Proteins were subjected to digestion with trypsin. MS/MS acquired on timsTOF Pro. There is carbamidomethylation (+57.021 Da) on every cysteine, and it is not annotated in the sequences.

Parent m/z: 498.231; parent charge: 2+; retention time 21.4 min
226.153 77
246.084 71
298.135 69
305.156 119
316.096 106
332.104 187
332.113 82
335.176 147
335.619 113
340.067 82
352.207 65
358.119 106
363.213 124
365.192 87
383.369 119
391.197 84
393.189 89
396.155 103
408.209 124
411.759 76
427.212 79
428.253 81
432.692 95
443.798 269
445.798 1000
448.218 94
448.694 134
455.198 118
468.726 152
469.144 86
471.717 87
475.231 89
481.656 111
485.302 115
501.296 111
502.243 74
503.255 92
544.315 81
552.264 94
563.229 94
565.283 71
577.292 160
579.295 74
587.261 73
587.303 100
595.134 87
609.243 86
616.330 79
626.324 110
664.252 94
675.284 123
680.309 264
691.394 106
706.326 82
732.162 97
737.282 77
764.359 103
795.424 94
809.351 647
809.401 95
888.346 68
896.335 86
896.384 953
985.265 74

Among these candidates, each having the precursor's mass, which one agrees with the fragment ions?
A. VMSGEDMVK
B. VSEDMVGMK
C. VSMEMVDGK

Answer: B

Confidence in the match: 0.99
Assigned peaks:
- 896.384: y8
- 809.351: y7
- 680.309: y6
- 335.176: y3
- 448.694: y8++
- 565.283: y5